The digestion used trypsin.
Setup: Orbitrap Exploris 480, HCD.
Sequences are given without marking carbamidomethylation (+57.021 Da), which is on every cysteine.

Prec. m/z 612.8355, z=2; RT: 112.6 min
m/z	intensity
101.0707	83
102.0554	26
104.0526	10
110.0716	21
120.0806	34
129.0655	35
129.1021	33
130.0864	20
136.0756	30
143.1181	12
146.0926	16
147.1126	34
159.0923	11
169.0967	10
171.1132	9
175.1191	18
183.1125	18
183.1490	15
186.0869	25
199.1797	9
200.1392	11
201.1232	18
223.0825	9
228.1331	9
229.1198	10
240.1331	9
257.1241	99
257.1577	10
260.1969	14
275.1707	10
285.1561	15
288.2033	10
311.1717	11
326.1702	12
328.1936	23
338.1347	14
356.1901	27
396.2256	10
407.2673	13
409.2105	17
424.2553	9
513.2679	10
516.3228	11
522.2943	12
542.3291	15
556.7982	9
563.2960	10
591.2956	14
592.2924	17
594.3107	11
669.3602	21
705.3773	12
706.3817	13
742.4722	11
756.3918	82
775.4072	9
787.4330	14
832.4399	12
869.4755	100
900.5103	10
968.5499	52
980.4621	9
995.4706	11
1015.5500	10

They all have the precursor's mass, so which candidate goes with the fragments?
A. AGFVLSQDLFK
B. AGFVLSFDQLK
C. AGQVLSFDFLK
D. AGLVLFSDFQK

AGQVLSFDFLK, listed as C. Counting the matched b and y ions gives 4 for A, 3 for B, 11 for C and 3 for D.

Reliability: near certain
Peak annotations: 869.4755 is y7+, 257.1241 is b3+, 101.0707 is a2+, 756.3918 is y6+, 968.5499 is y8+, 129.0655 is b2+, 147.1126 is y1+, 120.0806 is F immonium, 129.1021 is y1-H2O+, 356.1901 is b4+, 186.0869 is int GQ, 669.3602 is y5+, 130.0864 is y1-NH3+, 201.1232 is int LS, 183.1125 is int LS-H2O, 285.1561 is int GQV, 260.1969 is y2+, 407.2673 is y3+, 522.2943 is y4+, 200.1392 is int QV-CO, 228.1331 is int QV